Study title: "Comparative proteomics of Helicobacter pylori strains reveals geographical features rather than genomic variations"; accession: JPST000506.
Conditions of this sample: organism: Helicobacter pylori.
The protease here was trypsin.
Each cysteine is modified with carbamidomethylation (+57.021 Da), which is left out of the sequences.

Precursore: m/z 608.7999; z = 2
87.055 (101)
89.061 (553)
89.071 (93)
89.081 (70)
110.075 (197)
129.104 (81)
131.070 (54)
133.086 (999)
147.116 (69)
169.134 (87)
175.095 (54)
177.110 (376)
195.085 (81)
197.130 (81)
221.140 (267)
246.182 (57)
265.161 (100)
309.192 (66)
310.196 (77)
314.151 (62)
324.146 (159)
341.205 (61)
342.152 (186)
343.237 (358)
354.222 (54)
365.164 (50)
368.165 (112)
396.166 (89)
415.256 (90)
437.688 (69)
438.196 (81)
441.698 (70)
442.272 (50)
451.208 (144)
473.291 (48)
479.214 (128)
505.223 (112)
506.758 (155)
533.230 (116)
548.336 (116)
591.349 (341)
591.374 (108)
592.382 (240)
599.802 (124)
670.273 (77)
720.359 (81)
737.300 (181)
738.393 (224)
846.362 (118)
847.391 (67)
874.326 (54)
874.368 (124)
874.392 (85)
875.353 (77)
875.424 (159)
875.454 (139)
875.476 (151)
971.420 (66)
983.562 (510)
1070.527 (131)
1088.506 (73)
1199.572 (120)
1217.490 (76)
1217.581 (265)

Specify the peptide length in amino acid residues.
Peptide length = 11 residues.

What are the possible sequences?
FGHHGSNHPVK (99%)

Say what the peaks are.
imm N: 87.06
y1-H2O+: 129.10
y1+: 147.12
y2+: 246.18
b3-H2O+: 324.15
b3+: 342.15
y3+: 343.24
HGSN internal: 396.17
b8++: 437.69
b4+: 479.21
y9++: 506.76
p-H2O++: 599.80
b7+: 737.30
y7+: 738.39
b8+: 874.37
y8+: 875.45
b9+: 971.42